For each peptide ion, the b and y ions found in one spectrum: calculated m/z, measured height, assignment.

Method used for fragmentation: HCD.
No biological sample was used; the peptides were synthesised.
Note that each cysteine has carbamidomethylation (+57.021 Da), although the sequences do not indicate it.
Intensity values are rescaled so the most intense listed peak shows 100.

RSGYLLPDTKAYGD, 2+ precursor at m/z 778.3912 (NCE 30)
- mz:191.066 ab:3 "y2"
- mz:354.130 ab:9 "y3"
- mz:425.167 ab:3 "y4"
- mz:464.225 ab:4 "b4"
- mz:502.264 ab:1 "b9++"
- mz:553.262 ab:5 "y5"
- mz:566.311 ab:4 "b10++"
- mz:577.309 ab:18 "b5"
- mz:601.830 ab:61 "b11++"
- mz:654.309 ab:14 "y6"
- mz:683.362 ab:17 "b12++"
- mz:690.393 ab:100 "b6"
- mz:711.872 ab:3 "b13++"
- mz:787.446 ab:1 "b7"
- mz:866.389 ab:17 "y8"
- mz:902.473 ab:44 "b8"
- mz:979.473 ab:2 "y9"
- mz:1003.521 ab:24 "b9"
- mz:1131.616 ab:12 "b10"
- mz:1202.653 ab:6 "b11"

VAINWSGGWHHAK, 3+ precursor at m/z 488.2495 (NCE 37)
- mz:147.113 ab:25 "y1"
- mz:171.113 ab:67 "b2"
- mz:218.150 ab:28 "y2"
- mz:284.197 ab:4 "b3"
- mz:355.209 ab:64 "y3"
- mz:368.188 ab:4 "y6++"
- mz:396.699 ab:13 "y7++"
- mz:398.240 ab:2 "b4"
- mz:440.215 ab:16 "y8++"
- mz:492.268 ab:40 "y4"
- mz:533.254 ab:12 "y9++"
- mz:590.276 ab:7 "y10++"
- mz:646.818 ab:2 "y11++"
- mz:678.347 ab:7 "y5"
- mz:735.369 ab:16 "y6"
- mz:792.390 ab:55 "y7"
- mz:879.422 ab:100 "y8"
- mz:1065.501 ab:21 "y9"
- mz:1179.544 ab:10 "y10"

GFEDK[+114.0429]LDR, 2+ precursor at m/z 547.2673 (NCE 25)
- mz:175.119 ab:24 "y1"
- mz:205.097 ab:68 "b2"
- mz:290.146 ab:34 "y2"
- mz:323.188 ab:1 "y4++"
- mz:334.140 ab:14 "b3"
- mz:380.701 ab:4 "y5++"
- mz:403.230 ab:34 "y3"
- mz:445.222 ab:58 "y6++"
- mz:449.167 ab:9 "b4"
- mz:518.757 ab:66 "y7++"
- mz:645.368 ab:28 "y4"
- mz:691.305 ab:14 "b5"
- mz:760.395 ab:80 "y5"
- mz:804.389 ab:15 "b6"
- mz:889.437 ab:100 "y6"
- mz:919.416 ab:12 "b7"

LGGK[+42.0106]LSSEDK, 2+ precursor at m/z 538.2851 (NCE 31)
- mz:147.113 ab:14 "y1"
- mz:171.113 ab:23 "b2"
- mz:228.134 ab:28 "b3"
- mz:262.140 ab:22 "y2"
- mz:391.182 ab:6 "y3"
- mz:398.240 ab:35 "b4"
- mz:424.722 ab:6 "y7++"
- mz:453.232 ab:7 "y8++"
- mz:478.214 ab:21 "y4"
- mz:481.743 ab:7 "y9++"
- mz:511.324 ab:6 "b5"
- mz:565.246 ab:73 "y5"
- mz:678.330 ab:77 "y6"
- mz:848.436 ab:9 "y7"
- mz:905.457 ab:43 "y8"
- mz:962.479 ab:100 "y9"

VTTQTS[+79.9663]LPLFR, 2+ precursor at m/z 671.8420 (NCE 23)
- mz:175.119 ab:16 "y1"
- mz:201.123 ab:24 "b2"
- mz:302.171 ab:2 "b3"
- mz:322.187 ab:7 "y2"
- mz:430.230 ab:12 "b4"
- mz:435.271 ab:4 "y3"
- mz:521.260 ab:11 "y8++"
- mz:531.277 ab:13 "b5"
- mz:532.324 ab:82 "y4"
- mz:571.784 ab:100 "y9++"
- mz:622.308 ab:27 "y10++"
- mz:811.360 ab:7 "b7"
- mz:812.407 ab:29 "y6"
- mz:913.454 ab:41 "y7"
- mz:1041.513 ab:8 "y8"
- mz:1142.561 ab:29 "y9"
- mz:1243.608 ab:2 "y10"

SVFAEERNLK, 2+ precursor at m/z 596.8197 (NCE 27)
- mz:147.113 ab:13 "y1"
- mz:187.108 ab:26 "b2"
- mz:260.197 ab:4 "y2"
- mz:334.176 ab:14 "b3"
- mz:374.240 ab:2 "y3"
- mz:405.213 ab:3 "b4"
- mz:430.235 ab:4 "y7++"
- mz:467.225 ab:3 "b8++"
- mz:503.769 ab:100 "y8++"
- mz:523.767 ab:3 "b9++"
- mz:530.341 ab:7 "y4"
- mz:553.304 ab:8 "y9++"
- mz:659.383 ab:13 "y5"
- mz:788.426 ab:20 "y6"
- mz:819.400 ab:3 "b7"
- mz:859.463 ab:35 "y7"
- mz:933.442 ab:10 "b8"
- mz:1006.532 ab:60 "y8"
- mz:1046.526 ab:19 "b9"

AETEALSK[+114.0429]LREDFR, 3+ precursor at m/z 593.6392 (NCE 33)
- mz:175.119 ab:5 "y1"
- mz:201.087 ab:35 "b2"
- mz:302.135 ab:13 "b3"
- mz:322.187 ab:100 "y2"
- mz:361.683 ab:1 "y5++"
- mz:418.225 ab:3 "y6++"
- mz:431.177 ab:1 "b4"
- mz:437.214 ab:2 "y3"
- mz:502.214 ab:1 "b5"
- mz:539.294 ab:5 "y7++"
- mz:566.257 ab:2 "y4"
- mz:582.810 ab:30 "y8++"
- mz:639.352 ab:36 "y9++"
- mz:674.870 ab:78 "y10++"
- mz:739.392 ab:41 "y11++"
- mz:789.915 ab:97 "y12++"
- mz:854.437 ab:5 "y13++"

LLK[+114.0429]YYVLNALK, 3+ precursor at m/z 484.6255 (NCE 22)
- mz:147.113 ab:3 "y1"
- mz:227.175 ab:11 "b2"
- mz:260.197 ab:3 "y2"
- mz:279.684 ab:14 "y5++"
- mz:316.692 ab:2 "b4++"
- mz:329.218 ab:10 "y6++"
- mz:331.234 ab:4 "y3"
- mz:398.224 ab:10 "b5++"
- mz:410.750 ab:6 "y7++"
- mz:445.277 ab:35 "y4"
- mz:447.758 ab:10 "b6++"
- mz:469.313 ab:7 "b3"
- mz:492.282 ab:2 "y8++"
- mz:504.300 ab:1 "b7++"
- mz:558.361 ab:100 "y5"
- mz:561.321 ab:2 "b8++"
- mz:596.840 ab:2 "b9++"
- mz:613.351 ab:28 "y9++"
- mz:632.377 ab:11 "b4"
- mz:657.429 ab:48 "y6"
- mz:669.893 ab:13 "y10++"
- mz:795.440 ab:41 "b5"
- mz:820.493 ab:11 "y7"
- mz:894.508 ab:22 "b6"
- mz:983.556 ab:2 "y8"